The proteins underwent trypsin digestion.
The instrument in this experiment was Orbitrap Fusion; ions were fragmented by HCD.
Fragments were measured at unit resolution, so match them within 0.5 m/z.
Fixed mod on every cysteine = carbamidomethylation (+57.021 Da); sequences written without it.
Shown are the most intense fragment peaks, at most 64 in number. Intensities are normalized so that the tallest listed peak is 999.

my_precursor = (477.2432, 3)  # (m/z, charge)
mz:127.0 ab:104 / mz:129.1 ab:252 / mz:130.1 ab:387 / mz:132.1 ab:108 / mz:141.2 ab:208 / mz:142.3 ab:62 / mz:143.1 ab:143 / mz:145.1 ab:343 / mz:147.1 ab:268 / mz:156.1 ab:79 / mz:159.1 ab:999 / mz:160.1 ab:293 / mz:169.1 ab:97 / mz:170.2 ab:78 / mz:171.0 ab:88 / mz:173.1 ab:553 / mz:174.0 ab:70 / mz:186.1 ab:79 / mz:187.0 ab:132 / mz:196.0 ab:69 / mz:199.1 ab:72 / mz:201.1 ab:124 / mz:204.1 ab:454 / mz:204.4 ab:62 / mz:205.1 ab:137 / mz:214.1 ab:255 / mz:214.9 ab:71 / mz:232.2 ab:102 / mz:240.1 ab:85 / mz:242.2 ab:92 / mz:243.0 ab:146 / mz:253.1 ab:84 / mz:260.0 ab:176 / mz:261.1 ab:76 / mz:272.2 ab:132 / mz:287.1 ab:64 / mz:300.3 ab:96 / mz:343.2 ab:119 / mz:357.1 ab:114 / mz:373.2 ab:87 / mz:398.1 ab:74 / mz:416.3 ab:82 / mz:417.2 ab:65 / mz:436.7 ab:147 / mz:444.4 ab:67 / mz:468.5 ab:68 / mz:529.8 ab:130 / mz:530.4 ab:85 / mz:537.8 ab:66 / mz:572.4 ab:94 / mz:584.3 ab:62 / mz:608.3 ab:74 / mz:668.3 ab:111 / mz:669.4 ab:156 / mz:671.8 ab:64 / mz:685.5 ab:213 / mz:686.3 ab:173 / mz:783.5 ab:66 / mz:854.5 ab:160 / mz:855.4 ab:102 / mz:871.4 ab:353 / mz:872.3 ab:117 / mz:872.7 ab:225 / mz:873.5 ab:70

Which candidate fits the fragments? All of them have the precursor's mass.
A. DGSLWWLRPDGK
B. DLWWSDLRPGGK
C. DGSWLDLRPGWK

A fits best.

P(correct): 99%
Fragment ions: y(1)+ (147.1) | y(2)+ (204.1) | y(4)+ (416.3) | y(5)+ (572.4) | y(6)+ (685.5) | y(6)++ (343.2) | y(7)+ (871.4) | y(8)++ (529.8) | b(2)+ (173.1) | b(3)+ (260.0) | b(4)+ (373.2) | y(1)-H2O+ (129.1) | y(1)-NH3+ (130.1) | y(2)-H2O+ (186.1) | y(4)-H2O+ (398.1) | y(7)-NH3+ (854.5) | a(2)+ (145.1) | a(3)+ (232.2) | imm(W) (159.1) | y(7)-NH3+ M+1 (855.4) | y(7)+ M+1 (872.3)